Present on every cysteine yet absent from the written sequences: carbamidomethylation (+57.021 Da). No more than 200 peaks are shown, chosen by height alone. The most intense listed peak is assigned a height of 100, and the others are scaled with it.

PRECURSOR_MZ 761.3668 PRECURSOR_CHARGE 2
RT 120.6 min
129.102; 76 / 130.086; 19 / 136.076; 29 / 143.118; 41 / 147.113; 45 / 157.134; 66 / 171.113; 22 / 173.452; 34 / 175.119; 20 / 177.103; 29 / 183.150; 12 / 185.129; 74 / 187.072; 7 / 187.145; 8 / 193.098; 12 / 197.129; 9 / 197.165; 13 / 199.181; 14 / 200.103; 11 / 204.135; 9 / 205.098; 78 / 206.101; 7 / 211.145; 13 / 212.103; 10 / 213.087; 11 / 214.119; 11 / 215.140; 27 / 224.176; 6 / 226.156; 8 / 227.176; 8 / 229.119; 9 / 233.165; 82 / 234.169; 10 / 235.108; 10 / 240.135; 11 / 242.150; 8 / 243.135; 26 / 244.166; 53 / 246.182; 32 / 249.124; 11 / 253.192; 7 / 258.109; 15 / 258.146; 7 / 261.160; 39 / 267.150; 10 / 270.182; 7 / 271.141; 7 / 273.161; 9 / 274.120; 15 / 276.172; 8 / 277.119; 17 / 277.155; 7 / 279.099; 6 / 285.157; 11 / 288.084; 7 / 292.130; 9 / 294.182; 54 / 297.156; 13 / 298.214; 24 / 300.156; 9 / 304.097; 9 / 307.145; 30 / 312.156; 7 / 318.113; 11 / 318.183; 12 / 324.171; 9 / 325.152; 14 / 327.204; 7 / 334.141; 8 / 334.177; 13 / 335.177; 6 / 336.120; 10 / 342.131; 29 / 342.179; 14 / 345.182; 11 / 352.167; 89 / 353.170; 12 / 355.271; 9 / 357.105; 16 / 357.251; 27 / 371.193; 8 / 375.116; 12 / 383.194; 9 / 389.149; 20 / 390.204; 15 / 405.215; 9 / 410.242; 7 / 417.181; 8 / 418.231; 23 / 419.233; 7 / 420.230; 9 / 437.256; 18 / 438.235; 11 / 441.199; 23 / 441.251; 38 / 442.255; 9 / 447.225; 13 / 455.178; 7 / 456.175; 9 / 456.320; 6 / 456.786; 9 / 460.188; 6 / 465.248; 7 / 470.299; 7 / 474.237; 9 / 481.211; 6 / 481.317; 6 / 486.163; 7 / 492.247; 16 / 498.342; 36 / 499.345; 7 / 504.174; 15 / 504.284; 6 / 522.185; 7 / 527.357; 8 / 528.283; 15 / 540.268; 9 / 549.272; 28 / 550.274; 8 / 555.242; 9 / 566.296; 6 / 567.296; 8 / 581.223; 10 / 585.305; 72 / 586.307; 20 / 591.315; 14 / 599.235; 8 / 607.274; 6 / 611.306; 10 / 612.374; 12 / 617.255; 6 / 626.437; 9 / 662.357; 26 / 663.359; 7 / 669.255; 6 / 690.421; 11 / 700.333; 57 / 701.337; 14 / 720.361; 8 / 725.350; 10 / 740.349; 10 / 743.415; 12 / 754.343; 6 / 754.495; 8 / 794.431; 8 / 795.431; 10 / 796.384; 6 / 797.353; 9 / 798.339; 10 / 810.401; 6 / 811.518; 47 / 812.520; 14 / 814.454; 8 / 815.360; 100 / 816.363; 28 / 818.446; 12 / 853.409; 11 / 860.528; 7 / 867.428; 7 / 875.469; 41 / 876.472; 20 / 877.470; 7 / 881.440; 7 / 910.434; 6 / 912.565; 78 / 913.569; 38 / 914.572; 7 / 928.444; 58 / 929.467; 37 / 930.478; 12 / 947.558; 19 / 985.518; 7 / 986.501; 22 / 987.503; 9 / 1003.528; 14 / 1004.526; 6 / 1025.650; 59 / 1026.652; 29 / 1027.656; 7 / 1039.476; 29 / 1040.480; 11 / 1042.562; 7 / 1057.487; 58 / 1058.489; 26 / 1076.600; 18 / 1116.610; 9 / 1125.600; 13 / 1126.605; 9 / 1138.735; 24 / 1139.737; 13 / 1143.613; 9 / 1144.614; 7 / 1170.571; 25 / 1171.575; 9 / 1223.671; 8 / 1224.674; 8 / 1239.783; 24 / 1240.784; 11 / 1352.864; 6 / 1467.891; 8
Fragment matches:
y1-18 129.10
y1-17 130.09
y1 147.11
a2 177.10
b2 205.10
b2 isotope 206.10
int. GSF-18 274.12
y2-18 276.17
y2-17 277.16
int. N[Deamidated]DG 288.08
int. GSF 292.13
y2 294.18
int. GFI 318.18
a3 324.17
b3 352.17
b3 isotope 353.17
int. N[Deamidated]DGS 375.12
int. FIE 390.20
a4 437.26
y3 441.25
y3 isotope 442.26
int. GFIE 447.23
b4 465.25
y4 528.28
y5-18 567.30
y5 585.31
y5 isotope 586.31
y6 700.33
y6 isotope 701.34
y7-18 797.35
y7-17 798.34
y7 815.36
y7 isotope 816.36
y8-18 910.43
y8 928.44
y9-18 1039.48
y9-18 isotope 1040.48
y9 1057.49
y9 isotope 1058.49
y10 1170.57
y10 isotope 1171.58
Suggested sequence: FGFIELN[Deamidated]DGSFFK [99%]
Formula: C74H100N14O21; Mass error: +0.2 ppm; Intensity explained: 32%; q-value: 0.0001; Protein match: Asparagine--tRNA ligase (asnS, Q8RH70); Organism: Fusobacterium nucleatum

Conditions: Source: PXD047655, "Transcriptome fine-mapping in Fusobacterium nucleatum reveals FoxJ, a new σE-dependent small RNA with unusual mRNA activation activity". The analysed material came from Fusobacterium nucleatum subsp. nucleatum ATCC 23726. Conditions of this sample: strain: ATCC 23726; material: cells; genome: NZ_CP028109.1. Digestion was done with trypsin. The instrument was Orbitrap Fusion, and the fragmentation method was HCD.